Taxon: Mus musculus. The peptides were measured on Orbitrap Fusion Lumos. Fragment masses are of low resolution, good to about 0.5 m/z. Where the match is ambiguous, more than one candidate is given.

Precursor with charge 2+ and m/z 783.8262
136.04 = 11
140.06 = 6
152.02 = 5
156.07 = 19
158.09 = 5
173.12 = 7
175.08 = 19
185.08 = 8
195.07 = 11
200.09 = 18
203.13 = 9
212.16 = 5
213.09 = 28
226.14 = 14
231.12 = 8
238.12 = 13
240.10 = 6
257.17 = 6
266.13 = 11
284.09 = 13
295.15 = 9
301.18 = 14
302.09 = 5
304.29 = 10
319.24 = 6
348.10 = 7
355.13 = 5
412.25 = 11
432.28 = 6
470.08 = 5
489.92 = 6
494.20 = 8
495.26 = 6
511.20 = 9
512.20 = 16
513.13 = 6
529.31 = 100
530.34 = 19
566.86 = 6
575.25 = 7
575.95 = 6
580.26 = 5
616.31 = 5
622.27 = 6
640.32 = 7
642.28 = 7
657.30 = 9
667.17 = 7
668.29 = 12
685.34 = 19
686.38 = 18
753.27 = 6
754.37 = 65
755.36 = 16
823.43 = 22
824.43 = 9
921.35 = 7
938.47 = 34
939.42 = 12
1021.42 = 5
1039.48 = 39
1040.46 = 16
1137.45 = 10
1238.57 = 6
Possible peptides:
#1 ETAQTDS[Phospho]PQPQER [high]
Elemental formula: C59H96N19O29P
Share of listed intensity explained: 61%
Bonds covered: 9 of 12
Species: Mus musculus
Precursor neutral mass: 1565.638 Da
Stretches of unproven order: E1-T2, A3-Q4, T5-D6
Fragment matches:
136.04 = 11 <none>
140.06 = 6 <none>
152.02 = 5 <none>
156.07 = 19 <none>
158.09 = 5 <y1-NH3>
173.12 = 7 <none>
175.08 = 19 <y1>
185.08 = 8 <none>
195.07 = 11 <none>
200.09 = 18 <none>
203.13 = 9 <a2>
212.16 = 5 <none>
213.09 = 28 <b2-H2O>
226.14 = 14 <none>
231.12 = 8 <b2>
238.12 = 13 <none>
240.10 = 6 <none>
257.17 = 6 <none>
266.13 = 11 <none>
284.09 = 13 <b3-H2O>
295.15 = 9 <none>
301.18 = 14 <none>
302.09 = 5 <none>
304.29 = 10 <y2>
319.24 = 6 <none>
348.10 = 7 <none>
355.13 = 5 <none>
412.25 = 11 <b4-H2O or y7-H3PO4(2+)>
432.28 = 6 <y3>
470.08 = 5 <none>
489.92 = 6 <none>
494.20 = 8 <none>
495.26 = 6 <none>
511.20 = 9 <y4-H2O>
512.20 = 16 <y4-NH3>
513.13 = 6 <none>
529.31 = 100 <y4>
530.34 = 19 <y4+i>
566.86 = 6 <none>
575.25 = 7 <none>
575.95 = 6 <none>
580.26 = 5 <none>
616.31 = 5 <none>
622.27 = 6 <none>
640.32 = 7 <y5-NH3>
642.28 = 7 <none>
657.30 = 9 <y5>
667.17 = 7 <none>
668.29 = 12 <none>
685.34 = 19 <none>
686.38 = 18 <none>
753.27 = 6 <none>
754.37 = 65 <y6>
755.36 = 16 <y6+i>
823.43 = 22 <y7-H3PO4>
824.43 = 9 <y7-H3PO4+i>
921.35 = 7 <y7>
938.47 = 34 <y8-H3PO4>
939.42 = 12 <y8-H3PO4+i>
1021.42 = 5 <b9-NH3>
1039.48 = 39 <y9-H3PO4>
1040.46 = 16 <y9-H3PO4+i>
1137.45 = 10 <y9>
1238.57 = 6 <y11-H3PO4>